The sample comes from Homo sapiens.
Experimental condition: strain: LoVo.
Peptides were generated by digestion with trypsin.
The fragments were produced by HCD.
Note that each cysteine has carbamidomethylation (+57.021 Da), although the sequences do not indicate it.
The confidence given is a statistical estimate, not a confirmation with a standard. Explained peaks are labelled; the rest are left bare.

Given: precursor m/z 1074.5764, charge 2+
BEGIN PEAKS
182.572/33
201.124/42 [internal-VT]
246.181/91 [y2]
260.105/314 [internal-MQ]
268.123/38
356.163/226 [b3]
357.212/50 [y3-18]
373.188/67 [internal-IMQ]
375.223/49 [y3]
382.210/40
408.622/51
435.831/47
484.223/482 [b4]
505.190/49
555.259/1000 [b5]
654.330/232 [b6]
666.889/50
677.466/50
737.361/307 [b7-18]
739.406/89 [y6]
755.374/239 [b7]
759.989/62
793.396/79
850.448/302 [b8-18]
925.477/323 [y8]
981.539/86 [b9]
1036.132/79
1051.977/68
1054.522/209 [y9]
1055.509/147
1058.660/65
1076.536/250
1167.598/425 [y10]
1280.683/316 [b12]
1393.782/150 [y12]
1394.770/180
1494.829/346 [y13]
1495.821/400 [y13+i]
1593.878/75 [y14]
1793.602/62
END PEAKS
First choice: (pyro)-QIMQAVTLILEGEHNIEVK - near certain
Modifications: cyclisation to pyroglutamate on the N-terminus; Molecular formula: C95H158N24O30S; Calculated monoisotopic mass: 2147.1296 Da; Precursor error: +4.0 ppm; Protein's organism: Homo sapiens; Precursor neutral mass: 2147.138 Da; Residues the ladder does not order: Q1-M3, H14-I16, V18-K19